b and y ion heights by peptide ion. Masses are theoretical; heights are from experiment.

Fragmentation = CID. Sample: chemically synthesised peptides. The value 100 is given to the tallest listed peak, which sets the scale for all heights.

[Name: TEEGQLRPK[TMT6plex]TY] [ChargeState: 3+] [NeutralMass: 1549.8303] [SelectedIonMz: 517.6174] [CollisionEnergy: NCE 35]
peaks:
231.10(11) [b2]
360.14(2) [b3]
369.22(2) [y4++]
407.71(4) [b7++]
447.27(5) [y5++]
503.82(8) [y6++]
567.85(1) [y7++]
596.36(20) [y8++]
634.86(1) [b9++]
660.88(100) [y9++]
685.39(2) [b10++]
725.40(3) [y10++]
737.44(3) [y4]

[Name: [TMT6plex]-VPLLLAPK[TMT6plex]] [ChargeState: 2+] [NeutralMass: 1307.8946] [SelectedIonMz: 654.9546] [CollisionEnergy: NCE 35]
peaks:
329.24(52) [b1]
376.28(8) [y1]
426.29(1) [b2]
473.33(64) [y2]
490.84(3) [y7++]
539.38(10) [b3]
544.37(19) [y3]
657.45(1) [y4]
765.54(16) [b5]
770.53(7) [y5]
836.58(23) [b6]
883.62(2) [y6]
980.67(100) [y7]

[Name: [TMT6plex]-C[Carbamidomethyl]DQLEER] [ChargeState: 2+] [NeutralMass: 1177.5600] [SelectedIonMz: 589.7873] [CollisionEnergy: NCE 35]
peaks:
175.12(12) [y1]
273.65(1) [y4++]
304.16(54) [y2]
337.68(1) [y5++]
390.20(8) [b1]
395.19(2) [y6++]
433.20(8) [y3]
505.23(79) [b2]
546.29(19) [y4]
633.29(18) [b3]
674.35(51) [y5]
746.37(28) [b4]
789.37(8) [y6]
875.41(100) [b5]
1004.46(30) [b6]

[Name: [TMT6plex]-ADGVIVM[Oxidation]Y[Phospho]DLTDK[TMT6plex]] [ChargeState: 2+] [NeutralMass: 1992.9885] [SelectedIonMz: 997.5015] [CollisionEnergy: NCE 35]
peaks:
301.21(7) [b1]
376.28(100) [y1]
416.23(91) [b2]
473.26(44) [b3]
491.30(11) [y2]
532.25(7) [y6++]
572.32(38) [b4]
592.35(19) [y3]
605.77(7) [y7++]
655.30(13) [y8++]
685.41(53) [b5]
705.43(41) [y4]
711.84(7) [y9++]
761.38(13) [y10++]
784.48(31) [b6]
789.89(7) [y11++]
820.46(12) [y5]
847.40(15) [y12++]
931.51(60) [b7]
1063.49(39) [y6]
1174.54(12) [b8]
1210.53(13) [y7]
1289.57(23) [b9]
1309.59(21) [y8]
1402.65(14) [b10]
1422.68(12) [y9]
1503.70(6) [b11]
1521.75(15) [y10]
1578.77(46) [y11]
1618.73(27) [b12]
1693.80(7) [y12]

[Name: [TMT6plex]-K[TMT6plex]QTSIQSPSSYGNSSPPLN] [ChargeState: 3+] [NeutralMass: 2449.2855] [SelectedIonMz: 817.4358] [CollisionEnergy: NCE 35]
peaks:
440.25(18) [y4]
508.83(1) [b5++]
527.28(2) [y5]
572.86(4) [b6++]
616.37(3) [b7++]
664.90(4) [b8++]
708.42(2) [b9++]
751.93(3) [b10++]
785.38(5) [y8]
833.46(5) [b11++]
861.97(1) [b12++]
919.00(4) [b13++]
948.44(1) [y9]
962.51(8) [b14++]
1006.03(100) [b15++]
1159.62(3) [b18++]

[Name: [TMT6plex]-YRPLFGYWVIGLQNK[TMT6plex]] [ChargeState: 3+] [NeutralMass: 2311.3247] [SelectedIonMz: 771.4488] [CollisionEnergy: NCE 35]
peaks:
376.28(14) [y1]
490.32(24) [y2]
549.33(5) [b2]
563.82(8) [b7++]
618.38(30) [y3]
656.86(70) [b8++]
706.39(100) [b9++]
731.46(16) [y4]
759.47(3) [b4]
762.93(19) [b10++]
788.48(49) [y5]
791.44(59) [b11++]
833.98(8) [y12++]
847.98(30) [b12++]
901.57(27) [y6]
912.01(30) [b13++]
969.04(14) [b14++]
1000.64(5) [y7]
1126.62(5) [b7]
1312.70(5) [b8]
1411.77(8) [b9]
1524.86(3) [b10]

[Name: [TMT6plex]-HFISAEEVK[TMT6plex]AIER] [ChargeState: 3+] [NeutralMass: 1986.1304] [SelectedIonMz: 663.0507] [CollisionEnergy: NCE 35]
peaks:
257.65(1) [b2++]
304.16(3) [y2]
357.71(3) [b4++]
367.23(24) [b1]
393.23(3) [b5++]
417.25(3) [y3]
457.75(12) [b6++]
472.81(36) [y6++]
488.28(9) [y4]
514.30(19) [b2]
522.27(16) [b7++]
537.33(27) [y7++]
601.85(8) [y8++]
627.38(16) [b3]
637.37(15) [y9++]
680.89(24) [y10++]
714.41(8) [b4]
737.43(27) [y11++]
750.43(34) [b9++]
785.45(18) [b5]
810.96(100) [y12++]
842.50(18) [b11++]
845.54(7) [y5]
907.02(70) [b12++]
914.49(47) [b6]
944.61(5) [y6]
1043.54(11) [b7]
1073.65(1) [y7]
1142.60(3) [b8]
1202.69(3) [y8]
1360.76(3) [y10]
1473.85(3) [y11]
1620.92(1) [y12]

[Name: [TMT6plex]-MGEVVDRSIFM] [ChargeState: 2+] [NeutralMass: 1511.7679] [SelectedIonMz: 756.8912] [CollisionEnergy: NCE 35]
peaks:
297.13(8) [y2]
361.21(14) [b1]
410.21(3) [y3]
418.23(6) [b2]
508.77(19) [b7++]
547.27(43) [b3]
548.28(14) [y9++]
552.29(27) [b8++]
576.79(2) [y10++]
608.83(42) [b9++]
646.34(32) [b4]
653.34(91) [y5]
682.37(86) [b10++]
745.41(14) [b5]
768.37(7) [y6]
860.44(100) [b6]
867.44(14) [y7]
966.51(27) [y8]
1016.54(1) [b7]
1095.55(4) [y9]
1103.57(1) [b8]
1152.57(30) [y10]
1216.66(6) [b9]

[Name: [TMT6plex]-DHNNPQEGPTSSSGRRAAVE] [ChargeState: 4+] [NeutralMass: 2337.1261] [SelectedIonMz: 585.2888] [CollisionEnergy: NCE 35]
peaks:
241.63(2) [b2++]
298.65(10) [b3++]
345.20(4) [b1]
355.67(37) [b4++]
404.20(6) [b5++]
468.23(4) [b6++]
468.57(5) [y14+++]
482.26(11) [b2]
511.25(1) [y15+++]
532.75(6) [b7++]
543.60(100) [y16+++]
561.26(2) [b8++]
596.30(8) [b3]
609.79(7) [b9++]
619.63(1) [y18+++]
637.83(24) [y13++]
665.32(1) [y19+++]
702.35(31) [y14++]
710.34(33) [b4]
758.43(3) [y7]
766.38(7) [y15++]
807.39(2) [b5]
814.90(47) [y16++]
871.92(5) [y17++]

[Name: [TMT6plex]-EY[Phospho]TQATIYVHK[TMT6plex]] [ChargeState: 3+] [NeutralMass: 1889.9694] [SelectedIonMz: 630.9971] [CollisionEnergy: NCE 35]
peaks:
257.17(28) [y2++]
306.71(9) [y3++]
359.21(3) [b1]
376.28(45) [y1]
388.24(28) [y4++]
444.78(7) [y5++]
495.30(13) [y6++]
513.33(100) [y2]
530.82(3) [y7++]
594.85(3) [y8++]
602.24(4) [b2]
612.40(37) [y3]
645.37(1) [y9++]
703.29(4) [b3]
758.36(18) [b10++]
766.89(1) [y10++]
775.47(37) [y4]
831.35(12) [b4]
888.55(6) [y5]
902.39(13) [b5]
989.60(2) [y6]
1003.43(8) [b6]
1116.52(8) [b7]
1279.58(6) [b8]
1378.65(7) [b9]

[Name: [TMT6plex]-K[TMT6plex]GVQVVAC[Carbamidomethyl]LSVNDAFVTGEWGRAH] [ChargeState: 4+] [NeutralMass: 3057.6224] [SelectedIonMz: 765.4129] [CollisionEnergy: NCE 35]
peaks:
227.11(2) [y2]
294.22(2) [b1++]
313.66(1) [y5++]
372.26(5) [b3++]
378.18(1) [y6++]
383.21(2) [y3]
387.19(4) [y10+++]
406.69(4) [y7++]
436.29(10) [b4++]
440.24(15) [y4]
457.22(12) [y8++]
485.83(16) [b5++]
487.23(8) [y13+++]
506.75(9) [y9++]
520.25(4) [y14+++]
535.36(46) [b6++]
549.26(4) [y15+++]
570.88(41) [b7++]
580.29(11) [y10++]
587.43(10) [b1]
615.80(10) [y11++]
626.32(40) [y5]
640.30(9) [y17+++]
644.45(12) [b2]
650.89(51) [b8++]
663.98(5) [y18+++]
673.32(12) [y12++]
697.00(18) [y19+++]
707.44(100) [b9++]
730.34(40) [y13++]
743.52(85) [b3]
750.95(73) [b10++]
755.36(18) [y6]
772.71(2) [y21+++]
779.87(6) [y14++]
800.49(21) [b11++]
805.73(8) [y22+++]
812.38(60) [y7]
823.39(6) [y15++]
824.74(14) [y23+++]
857.51(35) [b12++]
871.58(9) [b4]
879.93(9) [y16++]
913.43(91) [y8]
915.02(67) [b13++]
944.85(41) [b22+++]
950.54(54) [b14++]
959.95(11) [y17++]
968.52(92) [b23+++]
970.64(11) [b5]
995.47(8) [y18++]
1012.50(51) [y9]
1024.07(73) [b15++]
1045.00(5) [y19++]
1069.71(48) [b6]
1073.61(24) [b16++]
1094.53(4) [y20++]
1124.13(10) [b17++]
1140.75(6) [b7]
1152.64(4) [b18++]
1158.56(2) [y21++]
1159.56(19) [y10]
1208.10(2) [y22++]
1217.16(10) [b19++]
1230.60(5) [y11]
1300.78(2) [b8]
1310.20(2) [b20++]
1345.63(2) [y12]
1459.67(2) [y13]

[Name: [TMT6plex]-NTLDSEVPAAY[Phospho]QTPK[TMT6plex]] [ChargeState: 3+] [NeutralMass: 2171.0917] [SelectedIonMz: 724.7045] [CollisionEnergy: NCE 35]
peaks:
287.69(1) [y3++]
344.21(1) [b1]
351.72(1) [y4++]
376.28(22) [y1]
445.26(3) [b2]
473.33(76) [y2]
508.75(9) [y6++]
544.27(7) [y7++]
558.34(3) [b3]
574.38(17) [y3]
592.80(100) [y8++]
642.33(28) [y9++]
673.37(10) [b4]
702.43(62) [y4]
706.85(40) [y10++]
750.37(2) [y11++]
760.40(3) [b5]
807.88(2) [y12++]
864.43(2) [y13++]
889.45(11) [b6]
914.95(6) [y14++]
945.46(10) [y5]
988.51(93) [b7]
1016.50(5) [y6]
1087.54(2) [y7]
1156.60(9) [b9]
1184.59(3) [y8]
1227.64(6) [b10]
1470.67(3) [b11]